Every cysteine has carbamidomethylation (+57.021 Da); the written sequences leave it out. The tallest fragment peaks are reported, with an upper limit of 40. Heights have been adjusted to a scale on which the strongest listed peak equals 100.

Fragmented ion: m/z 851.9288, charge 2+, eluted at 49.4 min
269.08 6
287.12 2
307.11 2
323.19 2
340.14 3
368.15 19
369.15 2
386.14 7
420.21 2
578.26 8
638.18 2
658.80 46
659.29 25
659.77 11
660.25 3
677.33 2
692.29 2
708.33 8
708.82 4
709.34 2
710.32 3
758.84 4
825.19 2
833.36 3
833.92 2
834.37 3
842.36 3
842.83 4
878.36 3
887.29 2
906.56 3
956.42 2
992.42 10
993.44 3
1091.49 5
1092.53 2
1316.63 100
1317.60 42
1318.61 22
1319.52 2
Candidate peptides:
  GQTVPQVNNAAMALCK as its M+1 isotope, probability 90%
Modified residues: only the fixed ones
Calculated monoisotopic mass: 1700.8338 Da
Share of listed intensity explained: 71%
Residues the ladder does not order: G1-Q2, P5-Q6, N9-A13, C15-K16
Peaks accounted for:
269.08: b3-18
287.12: b3
307.11: y2
368.15: b4-18
386.14: b4
420.21: y3
658.80: y12(2+)
692.29: b7-18
708.33: y13(2+)
710.32: b7
758.84: y14(2+)
842.36: p-18(2+)
878.36: y8
992.42: y9
993.44: y9 isotope
1091.49: y10
1092.53: y10 isotope
1316.63: y12
1317.60: y12 isotope

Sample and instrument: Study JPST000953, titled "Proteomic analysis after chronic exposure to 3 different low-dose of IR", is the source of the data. Sample conditions: organism: Oryzias latipes; material: whole body. The protein sample was treated with trypsin for digestion. Fragment tolerance: 0.5 m/z.